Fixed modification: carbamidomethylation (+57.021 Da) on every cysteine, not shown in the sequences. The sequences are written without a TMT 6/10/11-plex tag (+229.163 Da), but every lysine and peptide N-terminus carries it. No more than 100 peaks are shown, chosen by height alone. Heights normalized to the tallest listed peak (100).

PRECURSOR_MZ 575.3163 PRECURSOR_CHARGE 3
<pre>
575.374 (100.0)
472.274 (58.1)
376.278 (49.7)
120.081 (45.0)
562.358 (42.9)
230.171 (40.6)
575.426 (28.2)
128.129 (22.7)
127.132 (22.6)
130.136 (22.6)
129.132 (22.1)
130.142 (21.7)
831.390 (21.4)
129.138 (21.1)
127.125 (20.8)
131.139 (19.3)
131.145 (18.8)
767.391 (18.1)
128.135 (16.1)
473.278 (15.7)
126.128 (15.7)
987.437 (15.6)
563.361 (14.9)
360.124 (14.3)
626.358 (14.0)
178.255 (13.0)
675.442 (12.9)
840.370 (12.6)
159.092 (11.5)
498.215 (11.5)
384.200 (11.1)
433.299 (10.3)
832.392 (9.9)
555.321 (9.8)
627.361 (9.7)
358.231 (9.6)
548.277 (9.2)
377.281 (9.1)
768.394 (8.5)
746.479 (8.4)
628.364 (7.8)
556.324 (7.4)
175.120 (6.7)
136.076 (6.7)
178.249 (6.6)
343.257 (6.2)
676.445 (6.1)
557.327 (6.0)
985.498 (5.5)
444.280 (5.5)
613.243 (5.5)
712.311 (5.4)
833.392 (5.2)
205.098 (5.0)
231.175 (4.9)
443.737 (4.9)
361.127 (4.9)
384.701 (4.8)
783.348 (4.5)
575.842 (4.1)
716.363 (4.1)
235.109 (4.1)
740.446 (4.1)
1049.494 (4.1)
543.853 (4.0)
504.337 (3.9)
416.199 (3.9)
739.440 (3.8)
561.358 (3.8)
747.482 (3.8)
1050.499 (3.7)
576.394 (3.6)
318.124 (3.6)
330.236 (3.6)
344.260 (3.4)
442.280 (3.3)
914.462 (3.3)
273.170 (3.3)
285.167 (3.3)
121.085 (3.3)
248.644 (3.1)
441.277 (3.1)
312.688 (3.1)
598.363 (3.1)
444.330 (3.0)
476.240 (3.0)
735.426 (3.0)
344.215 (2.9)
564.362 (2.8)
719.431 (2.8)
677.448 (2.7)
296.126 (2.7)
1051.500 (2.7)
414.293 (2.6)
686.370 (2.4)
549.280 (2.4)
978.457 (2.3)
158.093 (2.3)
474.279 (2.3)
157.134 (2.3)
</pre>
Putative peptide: QNPM[Oxidation]DFALWK
Confidence: 99%
PTMs: oxidation on M4
Molecular formula: C74[13C]8H124N16[15N]2O20S
Calculated mass: 1722.9169 Da
Precursor mass error: +5.9 ppm
Matched intensity: 62%
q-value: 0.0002
From protein: Cysteine--tRNA ligase (cysS, B8G1U2)
Protein positions: 176-185
Protein's organism: Desulfitobacterium hafniense
Observed mass: 1722.927 Da
Order not shown by the fragments: P3-M4
Fragment ions: 120.081 immonium F, 121.085 immonium F 13C, 126.128 reporter ion, 127.125 reporter ion, 127.132 reporter ion, 128.129 reporter ion, 128.135 reporter ion, 129.132 reporter ion, 129.138 reporter ion, 130.136 reporter ion, 130.142 reporter ion, 131.139 reporter ion, 131.145 reporter ion, 159.092 immonium W, 230.171 whole tag, 231.175 whole tag 13C, 273.170 y2-NH3++, 330.236 a1, 358.231 b1, 360.124 int(PM[Oxidation]D), 361.127 int(PM[Oxidation]D) 13C, 376.278 y1, 377.281 y1 13C, 444.280 a2, 472.274 b2, 473.278 b2 13C, 474.279 b2 13C2, 562.358 y2, 563.361 y2 13C, 564.362 y2 13C2, 675.442 y3, 676.445 y3 13C, 677.448 y3 13C2, 716.363 b4, 746.479 y4, 747.482 y4 13C, 767.391 b5-CH4SO, 768.394 b5-CH4SO 13C, 831.390 b5, 832.392 b5 13C, 833.392 b5 13C2, 914.462 b6-CH4SO, 978.457 b6, 985.498 b7-CH4SO, 1049.494 b7, 1050.499 b7 13C, 1051.500 b7 13C2

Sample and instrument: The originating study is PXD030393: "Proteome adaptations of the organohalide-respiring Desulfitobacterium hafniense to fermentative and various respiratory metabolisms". Sample species: Desulfitobacterium hafniense DCB-2. Conditions of this sample: strain: DCB-2; material: cells; extract: OFF-Gel peptide fraction; fraction: 07. The sample was digested using trypsin. The mass spectrometer used was Orbitrap Fusion Lumos, with HCD as the fragmentation method.